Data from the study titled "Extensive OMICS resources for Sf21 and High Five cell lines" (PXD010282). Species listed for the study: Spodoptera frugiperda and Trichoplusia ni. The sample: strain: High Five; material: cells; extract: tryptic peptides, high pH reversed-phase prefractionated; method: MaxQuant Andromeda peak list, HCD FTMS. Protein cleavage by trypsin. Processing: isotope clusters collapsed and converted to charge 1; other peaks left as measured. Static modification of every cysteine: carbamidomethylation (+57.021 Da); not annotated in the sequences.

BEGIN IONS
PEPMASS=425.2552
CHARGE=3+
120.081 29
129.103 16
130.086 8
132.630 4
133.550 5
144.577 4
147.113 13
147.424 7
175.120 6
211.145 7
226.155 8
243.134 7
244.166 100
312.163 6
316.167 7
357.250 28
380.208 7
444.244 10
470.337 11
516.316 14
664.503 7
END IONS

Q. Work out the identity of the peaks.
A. y1 147.11, y2 244.17, y3 357.25, y4 470.34, b4 444.24, y1-H2O 129.10, y1-NH3 130.09, y2-H2O 226.16, int LP 211.15, immonium F 120.08

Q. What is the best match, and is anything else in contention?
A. SKLDFNVILPK - 99%

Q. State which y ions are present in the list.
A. y1, y2, y3 and y4.

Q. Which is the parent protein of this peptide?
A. Antichymotrypsin-1-like isoform X6 (LOC113502733, A0A7E5WHV3, Trichoplusia ni), residues 301 to 311.

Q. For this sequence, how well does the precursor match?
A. -0.3 ppm, based on a calculated m/z of 425.2553.

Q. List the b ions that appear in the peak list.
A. b4.